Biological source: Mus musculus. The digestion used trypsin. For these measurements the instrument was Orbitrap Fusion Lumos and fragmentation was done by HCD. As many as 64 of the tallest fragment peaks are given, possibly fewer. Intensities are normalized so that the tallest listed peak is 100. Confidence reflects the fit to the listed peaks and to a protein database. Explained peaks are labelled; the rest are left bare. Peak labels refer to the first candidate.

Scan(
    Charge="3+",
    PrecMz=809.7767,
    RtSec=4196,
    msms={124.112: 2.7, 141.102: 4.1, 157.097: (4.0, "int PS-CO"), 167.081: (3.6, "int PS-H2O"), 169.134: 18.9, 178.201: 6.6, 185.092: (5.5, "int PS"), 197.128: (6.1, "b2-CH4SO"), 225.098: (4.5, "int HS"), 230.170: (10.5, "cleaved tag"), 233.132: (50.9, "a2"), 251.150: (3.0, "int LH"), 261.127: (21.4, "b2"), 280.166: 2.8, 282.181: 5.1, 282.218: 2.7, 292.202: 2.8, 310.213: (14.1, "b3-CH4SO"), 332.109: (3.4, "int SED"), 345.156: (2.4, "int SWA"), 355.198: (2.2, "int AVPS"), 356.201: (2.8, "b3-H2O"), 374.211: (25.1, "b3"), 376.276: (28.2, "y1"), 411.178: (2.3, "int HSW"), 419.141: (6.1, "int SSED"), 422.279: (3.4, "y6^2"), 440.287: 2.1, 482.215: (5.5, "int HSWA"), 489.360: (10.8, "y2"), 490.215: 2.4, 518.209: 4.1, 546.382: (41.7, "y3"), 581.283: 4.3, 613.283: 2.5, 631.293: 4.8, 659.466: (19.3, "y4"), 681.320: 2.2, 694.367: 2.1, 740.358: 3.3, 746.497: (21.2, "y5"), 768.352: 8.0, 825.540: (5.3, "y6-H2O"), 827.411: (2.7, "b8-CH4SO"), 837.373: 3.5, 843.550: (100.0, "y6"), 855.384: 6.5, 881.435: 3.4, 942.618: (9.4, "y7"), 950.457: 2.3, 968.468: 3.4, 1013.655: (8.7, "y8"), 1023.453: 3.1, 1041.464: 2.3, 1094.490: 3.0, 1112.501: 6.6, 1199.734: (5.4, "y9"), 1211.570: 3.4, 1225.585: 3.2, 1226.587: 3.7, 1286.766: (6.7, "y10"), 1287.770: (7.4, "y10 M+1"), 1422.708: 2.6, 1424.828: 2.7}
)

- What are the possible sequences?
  {"M[Oxidation]LISSEDVLHSWAVPSLGLK[TMT6plex]": "99%"}

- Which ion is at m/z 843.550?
  The ion observed at m/z 843.550 is y6. It represents the last 6 residues (PSLGLK), charge 1+.